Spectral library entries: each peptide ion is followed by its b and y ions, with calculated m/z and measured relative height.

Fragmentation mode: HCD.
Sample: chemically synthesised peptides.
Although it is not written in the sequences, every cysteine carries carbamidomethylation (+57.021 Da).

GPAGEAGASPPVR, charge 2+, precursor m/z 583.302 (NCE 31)
155.081	651 "b2",
175.119	828 "y1",
226.119	519 "b3",
274.187	136 "y2",
283.140	155 "b4",
371.240	23 "y3",
412.183	246 "b5",
468.293	456 "y4",
483.220	181 "b6",
506.265	23 "y11++",
540.241	26 "b7",
554.791	75 "y12++",
555.325	872 "y5",
611.278	109 "b8",
626.362	214 "y6",
683.383	888 "y7",
754.421	885 "y8",
883.463	381 "y9",
892.416	58 "b11",
940.485	999 "y10",
991.484	24 "b12",
1011.522	484 "y11"

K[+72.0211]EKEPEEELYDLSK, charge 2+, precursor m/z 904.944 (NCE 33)
147.113	212 "y1",
234.145	436 "y2",
330.166	412 "b2",
347.229	212 "y3",
458.261	217 "b3",
462.256	238 "y4",
536.246	108 "b8++",
587.304	619 "b4",
592.788	104 "b9++",
611.796	89 "y10++",
625.319	190 "y5",
738.403	95 "y6",
740.364	262 "y12++",
1071.484	149 "b8",
1184.568	136 "b9",
1222.584	999 "y10",
1351.626	179 "y11",
1462.658	175 "b11",
1479.721	169 "y12"

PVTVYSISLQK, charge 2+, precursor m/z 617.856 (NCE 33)
147.113	771 "y1",
197.128	920 "b2",
275.171	134 "y2",
298.176	569 "b3",
388.255	83 "y3",
397.245	126 "b4",
475.287	321 "y4",
560.308	156 "b5",
588.372	106 "y5",
675.404	358 "y6",
838.467	523 "y7",
937.535	315 "y8",
1038.583	999 "y9",
1137.651	226 "y10"

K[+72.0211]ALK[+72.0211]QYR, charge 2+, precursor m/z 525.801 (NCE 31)
175.119	350 "y1",
272.160	360 "b2",
338.182	111 "y2",
385.245	279 "b3",
390.224	167 "y5++",
425.743	43 "y6++",
466.241	417 "y3",
585.361	64 "b4",
666.357	512 "y4",
713.419	26 "b5",
779.441	999 "y5",
850.478	570 "y6"

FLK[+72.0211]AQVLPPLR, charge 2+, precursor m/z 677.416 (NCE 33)
175.119	215 "y1",
261.160	110 "b2",
288.203	38 "y2",
385.256	59 "y3",
461.276	401 "b3",
482.309	999 "y4",
532.313	72 "b4",
595.393	331 "y5",
660.372	41 "b5",
694.461	314 "y6",
759.440	39 "b6",
822.520	469 "y7",
893.557	872 "y8",
1093.673	369 "y9",
1206.757	15 "y10"

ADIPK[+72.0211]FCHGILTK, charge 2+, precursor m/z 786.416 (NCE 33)
147.113	640 "y1",
187.071	405 "b2",
248.160	999 "y2",
300.155	222 "b3",
361.245	563 "y3",
474.329	127 "y4",
531.350	490 "y5",
668.409	493 "y6"

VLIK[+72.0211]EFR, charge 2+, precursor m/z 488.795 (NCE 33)
175.119	97 "y1",
213.160	262 "b2",
322.187	200 "y2",
326.177	25 "y4++",
326.244	8 "b3",
382.719	94 "y5++",
439.261	22 "y6++",
451.230	180 "y3",
651.346	637 "y4",
764.430	999 "y5",
877.514	234 "y6"

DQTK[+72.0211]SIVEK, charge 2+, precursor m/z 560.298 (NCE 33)
147.113	361 "y1",
244.093	531 "b2",
276.155	363 "y2",
345.140	88 "b3",
375.224	411 "y3",
388.232	29 "y6++",
438.755	82 "y7++",
488.308	150 "y4",
545.257	15 "b4",
575.340	660 "y5",
632.289	12 "b5",
745.373	6 "b6",
775.456	441 "y6",
876.504	999 "y7"

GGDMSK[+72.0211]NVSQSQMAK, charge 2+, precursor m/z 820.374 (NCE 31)
115.050	55 "b2",
147.113	232 "y1",
218.150	319 "y2",
230.077	503 "b3",
349.190	261 "y3",
361.118	55 "b4",
390.189	3 "y7++",
431.192	55 "b8++",
448.150	116 "b5",
477.249	124 "y4",
564.281	353 "y5",
596.803	9 "y10++",
648.266	41 "b6",
692.340	136 "y6",
705.839	41 "y12++",
747.322	11 "b14++",
763.353	3 "y13++",
779.372	999 "y7",
861.377	74 "b8",
878.440	262 "y8",
948.409	8 "b9",
992.483	646 "y9",
1192.599	215 "y10",
1279.631	265 "y11",
1410.672	6 "y12"